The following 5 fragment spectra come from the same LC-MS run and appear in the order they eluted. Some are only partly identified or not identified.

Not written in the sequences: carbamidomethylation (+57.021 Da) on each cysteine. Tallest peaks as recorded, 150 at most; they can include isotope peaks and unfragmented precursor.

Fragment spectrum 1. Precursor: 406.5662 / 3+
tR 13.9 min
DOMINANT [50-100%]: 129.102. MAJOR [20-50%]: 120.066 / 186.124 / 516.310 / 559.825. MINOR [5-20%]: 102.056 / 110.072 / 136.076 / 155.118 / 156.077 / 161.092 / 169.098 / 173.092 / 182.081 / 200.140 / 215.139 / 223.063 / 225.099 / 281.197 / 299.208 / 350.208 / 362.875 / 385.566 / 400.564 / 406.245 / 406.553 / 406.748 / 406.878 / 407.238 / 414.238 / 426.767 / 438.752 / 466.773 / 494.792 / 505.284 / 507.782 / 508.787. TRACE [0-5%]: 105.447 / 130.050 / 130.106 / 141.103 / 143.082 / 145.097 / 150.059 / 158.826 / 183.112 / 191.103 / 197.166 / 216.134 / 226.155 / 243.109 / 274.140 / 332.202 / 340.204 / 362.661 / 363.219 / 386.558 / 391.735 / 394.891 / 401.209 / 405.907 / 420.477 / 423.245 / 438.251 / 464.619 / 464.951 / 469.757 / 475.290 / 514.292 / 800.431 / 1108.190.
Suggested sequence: no reliable match

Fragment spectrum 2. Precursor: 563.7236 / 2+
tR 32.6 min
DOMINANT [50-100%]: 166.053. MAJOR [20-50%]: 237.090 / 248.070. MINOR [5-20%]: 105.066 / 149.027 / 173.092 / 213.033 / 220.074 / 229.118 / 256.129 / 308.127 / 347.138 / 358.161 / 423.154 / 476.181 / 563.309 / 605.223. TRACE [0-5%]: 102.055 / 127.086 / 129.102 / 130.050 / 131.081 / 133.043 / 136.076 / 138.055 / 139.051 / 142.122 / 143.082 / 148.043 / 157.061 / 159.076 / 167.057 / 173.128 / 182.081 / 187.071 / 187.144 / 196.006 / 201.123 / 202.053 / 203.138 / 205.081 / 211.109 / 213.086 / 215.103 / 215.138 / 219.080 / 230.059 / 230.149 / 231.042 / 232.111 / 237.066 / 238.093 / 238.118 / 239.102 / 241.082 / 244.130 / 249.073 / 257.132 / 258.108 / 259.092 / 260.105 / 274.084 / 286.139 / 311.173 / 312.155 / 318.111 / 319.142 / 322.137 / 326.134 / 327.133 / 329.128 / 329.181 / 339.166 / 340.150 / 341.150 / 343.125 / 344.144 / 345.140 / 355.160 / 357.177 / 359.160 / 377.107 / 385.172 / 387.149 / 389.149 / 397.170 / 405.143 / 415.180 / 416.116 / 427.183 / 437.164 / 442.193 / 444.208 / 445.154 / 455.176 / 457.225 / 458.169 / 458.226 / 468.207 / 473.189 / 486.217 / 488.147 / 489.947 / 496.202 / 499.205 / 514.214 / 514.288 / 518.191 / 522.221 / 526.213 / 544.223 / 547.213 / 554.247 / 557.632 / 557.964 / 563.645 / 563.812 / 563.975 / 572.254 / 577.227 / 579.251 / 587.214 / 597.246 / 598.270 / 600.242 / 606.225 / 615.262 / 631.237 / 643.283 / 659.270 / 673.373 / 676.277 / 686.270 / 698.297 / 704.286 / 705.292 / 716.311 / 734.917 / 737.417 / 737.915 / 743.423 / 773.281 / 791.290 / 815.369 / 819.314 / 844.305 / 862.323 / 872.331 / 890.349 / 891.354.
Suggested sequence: unidentified

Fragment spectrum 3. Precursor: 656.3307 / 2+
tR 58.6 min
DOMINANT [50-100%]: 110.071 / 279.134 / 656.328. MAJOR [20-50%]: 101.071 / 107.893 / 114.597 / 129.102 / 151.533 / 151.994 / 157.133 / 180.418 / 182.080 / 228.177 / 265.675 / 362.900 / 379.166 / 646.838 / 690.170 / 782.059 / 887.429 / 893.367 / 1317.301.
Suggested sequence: no reliable match

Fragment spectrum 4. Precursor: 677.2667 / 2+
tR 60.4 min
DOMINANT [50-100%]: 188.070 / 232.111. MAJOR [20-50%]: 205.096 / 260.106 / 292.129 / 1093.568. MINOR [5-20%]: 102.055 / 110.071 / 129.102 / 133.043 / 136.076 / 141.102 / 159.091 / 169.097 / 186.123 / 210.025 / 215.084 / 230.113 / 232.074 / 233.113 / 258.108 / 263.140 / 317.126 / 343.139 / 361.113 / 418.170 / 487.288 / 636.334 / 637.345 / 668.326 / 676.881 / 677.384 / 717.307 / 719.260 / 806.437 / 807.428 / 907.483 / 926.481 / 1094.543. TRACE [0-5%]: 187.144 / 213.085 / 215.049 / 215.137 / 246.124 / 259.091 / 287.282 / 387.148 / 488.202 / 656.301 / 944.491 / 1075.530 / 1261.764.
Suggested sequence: ACETQEEVDSW
Confidence: probable, 90%
Competing matches: none found
Chemical formula: C55H80N14O24S; Precursor mass error: -0.2 ppm; Bonds covered: 5 of 10
Explained peaks:
102.055	imm E
133.043	imm C(cam)
159.091	imm W
205.096	y1
232.074	b2
292.129	y2
361.113	b3
719.260	b6

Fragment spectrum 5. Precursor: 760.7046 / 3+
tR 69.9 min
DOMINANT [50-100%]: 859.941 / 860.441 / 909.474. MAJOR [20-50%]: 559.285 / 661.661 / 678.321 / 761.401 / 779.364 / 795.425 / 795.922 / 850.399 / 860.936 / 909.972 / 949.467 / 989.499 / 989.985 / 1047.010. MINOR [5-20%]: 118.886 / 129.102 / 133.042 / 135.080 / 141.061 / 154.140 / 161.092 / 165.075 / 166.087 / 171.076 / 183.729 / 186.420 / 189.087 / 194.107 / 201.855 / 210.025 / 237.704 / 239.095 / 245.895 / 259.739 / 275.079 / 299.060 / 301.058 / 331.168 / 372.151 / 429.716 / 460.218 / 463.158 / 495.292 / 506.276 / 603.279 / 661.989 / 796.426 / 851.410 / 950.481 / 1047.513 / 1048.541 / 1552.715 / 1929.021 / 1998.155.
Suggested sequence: not identified

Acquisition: Species sampled: Homo sapiens. Sample conditions: material: prefrontal cortex, sarkosyl-insoluble filament extract; clinical group: FTLD-TDP type C; extract: sarkosyl-insoluble, chymotrypsin digest; fraction: 5. Enzyme used for proteolysis: chymotrypsin. Measured on Q Exactive Plus (HCD).